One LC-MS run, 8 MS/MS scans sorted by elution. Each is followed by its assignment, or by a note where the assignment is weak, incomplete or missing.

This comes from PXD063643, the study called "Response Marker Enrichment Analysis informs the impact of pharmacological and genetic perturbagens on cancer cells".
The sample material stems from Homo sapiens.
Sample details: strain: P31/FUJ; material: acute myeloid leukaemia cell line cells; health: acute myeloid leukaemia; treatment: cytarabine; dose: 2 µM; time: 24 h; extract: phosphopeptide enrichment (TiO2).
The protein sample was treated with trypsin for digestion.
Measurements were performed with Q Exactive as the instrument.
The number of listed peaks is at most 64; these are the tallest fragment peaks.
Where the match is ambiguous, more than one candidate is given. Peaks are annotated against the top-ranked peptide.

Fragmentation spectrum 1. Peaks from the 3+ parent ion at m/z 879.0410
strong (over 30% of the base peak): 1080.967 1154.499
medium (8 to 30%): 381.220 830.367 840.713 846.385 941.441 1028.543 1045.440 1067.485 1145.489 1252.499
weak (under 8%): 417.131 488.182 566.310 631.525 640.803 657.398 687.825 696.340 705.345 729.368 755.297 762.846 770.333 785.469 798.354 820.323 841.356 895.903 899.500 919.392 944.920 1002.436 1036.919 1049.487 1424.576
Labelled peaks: [(657.398, "y6"), (785.469, "y8"), (899.500, "y9"), (1028.543, "y10"), (705.345, "y13^2"), (762.846, "y14^2"), (895.903, "y16^2"), (696.340, "y13-18^2"), (944.920, "y17-17^2"), (1002.436, "y18-17^2"), (1045.440, "y19-98^2"), (1080.967, "y20-98^2"), (1154.499, "y21-98^2"), (755.297, "b13-98^2"), (846.385, "parent-98^3")]
Potential peptides:
* TKFAS[+79.9663]DDEHDEHDENGATGPVKR 90%
Theoretical neutral mass: 2634.0984 Da
Matched intensity: 57%
From protein: Lupus La protein (SSB, P05455)
Location: 362-384
Protein's organism: Homo sapiens
Order taken from the database: T1-D7, E8-H9, E11-D13, G16-A17, T18-R23

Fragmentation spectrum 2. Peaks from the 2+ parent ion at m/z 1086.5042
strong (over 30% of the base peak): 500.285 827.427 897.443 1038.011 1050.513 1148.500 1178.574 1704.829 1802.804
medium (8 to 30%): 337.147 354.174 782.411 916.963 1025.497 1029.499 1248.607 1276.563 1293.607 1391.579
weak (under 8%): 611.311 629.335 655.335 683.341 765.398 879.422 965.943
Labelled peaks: [(500.285, "y5"), (629.335, "y6"), (827.427, "y8"), (1148.500, "y11"), (1276.563, "y13"), (1029.499, "y20^2"), (683.341, "b6"), (782.411, "b7"), (1178.574, "b12"), (611.311, "y6-18"), (1050.513, "y11-98"), (354.174, "b3-17"), (765.398, "b7-17"), (879.422, "b8-17")]
Potential peptides:
* NQKPSQVNGAPGS[+79.9663]PTEPAGQK 90%
Theoretical neutral mass: 2171.0008 Da
Matched intensity: 46%
From protein: Myb-binding protein 1A (MYBBP1A, Q9BQG0)
Location: 1255-1275
Protein's organism: Homo sapiens
Order taken from the database: Q2-Q6, G9-A10, P11-G12, P14-T15, P17-K21

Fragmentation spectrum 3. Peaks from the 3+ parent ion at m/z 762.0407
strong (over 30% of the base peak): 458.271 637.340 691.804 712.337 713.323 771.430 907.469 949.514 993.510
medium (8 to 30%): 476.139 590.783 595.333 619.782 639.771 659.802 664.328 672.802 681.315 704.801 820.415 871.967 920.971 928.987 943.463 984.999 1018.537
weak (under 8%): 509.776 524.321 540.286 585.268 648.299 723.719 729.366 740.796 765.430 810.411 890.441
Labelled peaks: [(540.286, "y5"), (637.340, "y6"), (765.430, "y7"), (949.514, "y9"), (820.415, "y15^2"), (1018.537, "y10-98"), (509.776, "y10-98^2"), (771.430, "y15-98^2"), (871.967, "y18-98^2"), (928.987, "y19-98^2"), (993.510, "y20-98^2"), (729.366, "parent-98^3")]
Potential peptides:
* VTENGGSPQGIKS[+79.9663]PSKPPGPNR 90%
Theoretical neutral mass: 2283.1009 Da
Matched intensity: 39%
From protein: Ras-responsive element-binding protein 1 (RREB1, Q92766)
Location: 30-51
Protein's organism: Homo sapiens
Order taken from the database: V1-S7, P8-S13, P14-S15, P18-R22

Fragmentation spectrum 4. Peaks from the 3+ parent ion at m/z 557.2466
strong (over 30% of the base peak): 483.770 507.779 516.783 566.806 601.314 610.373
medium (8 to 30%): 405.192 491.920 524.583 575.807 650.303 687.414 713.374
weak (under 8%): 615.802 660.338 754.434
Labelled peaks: [(713.374, "y6"), (483.770, "y8^2"), (615.802, "y10^2"), (566.806, "y10-98^2"), (650.303, "y11-98^2"), (524.583, "parent-98^3")]
Potential peptides:
* GSKS[+79.9663]PS[+79.9663]PRPNMPVR 90%
Theoretical neutral mass: 1668.7208 Da
Matched intensity: 44%
From protein: 3'-5' RNA helicase YTHDC2 (YTHDC2, Q9H6S0)
Location: 1276-1289
Protein's organism: Homo sapiens
Order taken from the database: G1-S4, P5-S6, P7-R8, P9-R14

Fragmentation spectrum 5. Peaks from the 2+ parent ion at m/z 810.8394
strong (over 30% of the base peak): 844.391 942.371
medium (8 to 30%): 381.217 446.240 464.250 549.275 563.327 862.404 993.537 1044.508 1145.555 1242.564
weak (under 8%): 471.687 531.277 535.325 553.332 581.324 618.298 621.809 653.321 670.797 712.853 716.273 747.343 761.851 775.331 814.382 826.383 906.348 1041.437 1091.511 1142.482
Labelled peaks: [(549.275, "y4"), (716.273, "y5"), (942.371, "y7"), (471.687, "y7^2"), (1041.437, "y8"), (1142.482, "y9"), (670.797, "y11^2"), (618.298, "y5-98"), (747.343, "y6-98"), (844.391, "y7-98"), (1044.508, "y9-98"), (1145.555, "y10-98"), (621.809, "y11-98^2"), (581.324, "b6-98"), (761.851, "parent-98^2")]
Potential peptides:
* S[+79.9663]LPTTVPES[+79.9663]PNYR 99%
Theoretical neutral mass: 1619.6634 Da
Matched intensity: 70%
From protein: La-related protein 1 (LARP1, Q6PKG0)
Location: 766-778
Protein's organism: Homo sapiens
Order taken from the database: S1-L2, P3-T4, P7-E8, P10-R13

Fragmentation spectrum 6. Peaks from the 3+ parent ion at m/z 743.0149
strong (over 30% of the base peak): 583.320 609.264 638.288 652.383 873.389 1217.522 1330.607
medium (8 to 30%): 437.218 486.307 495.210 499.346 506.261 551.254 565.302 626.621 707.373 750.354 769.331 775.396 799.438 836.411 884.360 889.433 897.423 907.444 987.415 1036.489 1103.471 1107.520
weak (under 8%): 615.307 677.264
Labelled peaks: [(486.307, "y4"), (750.354, "y6"), (897.423, "y7"), (873.389, "b7"), (1103.471, "b9"), (1217.522, "b10"), (609.264, "b10^2"), (1330.607, "b11"), (652.383, "y6-98"), (799.438, "y7-98"), (1107.520, "y9-17")]
Potential peptides:
* C[+57.0215]DSLLHFTENLFPS[+79.9663]PNKK 90%
Theoretical neutral mass: 2226.0181 Da
Matched intensity: 52%
From protein: N-acetyltransferase ESCO2 (ESCO2, Q56NI9)
Location: 16-33
Protein's organism: Homo sapiens
Order taken from the database: C1-F7, T8-E9, P13-S14, P15-K18

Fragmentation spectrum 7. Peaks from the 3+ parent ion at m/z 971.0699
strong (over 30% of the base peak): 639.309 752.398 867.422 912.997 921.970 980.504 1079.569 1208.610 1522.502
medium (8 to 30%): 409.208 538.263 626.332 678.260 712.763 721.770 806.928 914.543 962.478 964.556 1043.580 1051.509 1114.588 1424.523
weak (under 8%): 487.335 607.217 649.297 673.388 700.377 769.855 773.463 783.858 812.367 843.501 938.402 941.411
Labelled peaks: [(538.263, "y4"), (639.309, "y5"), (752.398, "y6"), (867.422, "y7"), (980.504, "y8"), (1079.569, "y9"), (1208.610, "y10"), (649.297, "b6"), (812.367, "b7"), (941.411, "b8"), (962.478, "y8-18"), (1522.502, "b13-18"), (938.402, "parent-98^3")]
Potential peptides:
* NPPPQDYES[+79.9663]DDDSYEVLDLTEYAR 50%
* NPPPQDYESDDDS[+79.9663]YEVLDLTEYAR 15%
* NPPPQDYESDDDSY[+79.9663]EVLDLTEYAR 10%
* NPPPQDY[+79.9663]ESDDDSYEVLDLTEYAR 10%
These differ only in where the modification sits.
From protein: FUN14 domain-containing protein 1 (FUNDC1, Q8IVP5)
Location: 5-28
Protein's organism: Homo sapiens

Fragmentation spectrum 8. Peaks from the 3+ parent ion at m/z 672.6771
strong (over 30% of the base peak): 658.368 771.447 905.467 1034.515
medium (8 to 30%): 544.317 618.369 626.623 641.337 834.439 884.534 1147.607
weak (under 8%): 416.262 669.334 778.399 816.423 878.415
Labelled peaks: [(416.262, "y3"), (544.317, "y4"), (658.368, "y5"), (771.447, "y6"), (884.534, "y7"), (641.337, "y5-17"), (618.369, "b6-98"), (834.439, "b8-98"), (905.467, "b9-98"), (1034.515, "b10-98"), (1147.607, "b11-98")]
Potential peptides:
* S[+79.9663]PPLQLSEAELLNQLQR 95%
Theoretical neutral mass: 2015.0089 Da
Matched intensity: 90%
From protein: Zinc finger protein 646 (ZNF646, O15015)
Location: 930-946
Protein's organism: Homo sapiens
Order taken from the database: S1-E10, L15-R17